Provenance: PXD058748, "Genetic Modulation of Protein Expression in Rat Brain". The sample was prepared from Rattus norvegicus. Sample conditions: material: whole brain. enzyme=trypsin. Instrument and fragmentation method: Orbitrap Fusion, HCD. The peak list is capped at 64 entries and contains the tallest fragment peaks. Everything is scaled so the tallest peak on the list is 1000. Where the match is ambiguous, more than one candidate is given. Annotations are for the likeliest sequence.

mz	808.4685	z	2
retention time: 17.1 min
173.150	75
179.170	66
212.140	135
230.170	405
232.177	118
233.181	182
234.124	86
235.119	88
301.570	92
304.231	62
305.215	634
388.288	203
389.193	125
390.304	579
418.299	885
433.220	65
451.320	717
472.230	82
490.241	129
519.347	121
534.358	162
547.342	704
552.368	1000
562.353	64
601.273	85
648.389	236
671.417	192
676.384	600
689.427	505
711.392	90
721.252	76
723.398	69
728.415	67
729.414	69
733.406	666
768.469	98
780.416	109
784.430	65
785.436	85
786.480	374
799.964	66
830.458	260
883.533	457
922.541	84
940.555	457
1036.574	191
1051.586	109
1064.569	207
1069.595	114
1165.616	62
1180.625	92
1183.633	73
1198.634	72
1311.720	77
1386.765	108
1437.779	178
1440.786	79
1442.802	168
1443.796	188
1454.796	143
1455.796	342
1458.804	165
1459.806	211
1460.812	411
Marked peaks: 235.119 internal PH, 305.215 intact tag, 389.193 internal GPPH, 390.304 a1, 418.299 b1, 433.220 internal PPHT, 451.320 y1, 519.347 a2, 534.358 y2-H2O, 547.342 b2, 552.368 y2, 648.389 a3, 671.417 y3-H2O, 676.384 b3, 689.427 y3, 733.406 b4, 768.469 y4-H2O, 786.480 y4, 830.458 b5, 883.533 y5, 922.541 y6-H2O, 940.555 y6, 1036.574 a7, 1051.586 y7-H2O, 1064.569 b7, 1069.595 y7, 1165.616 b8, 1180.625 y8-H2O, 1198.634 y8
Likeliest peptide: [+304.2071]-LEEGPPHTK[+304.2071], 0.99
Modifications: a TMTpro tag on the N-terminus and a TMTpro tag on K9
Theoretical neutral mass: 1614.9227 Da
Cleavages seen: 8 of 8
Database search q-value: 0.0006
Measured neutral mass: 1614.922 Da
Order taken from the database: none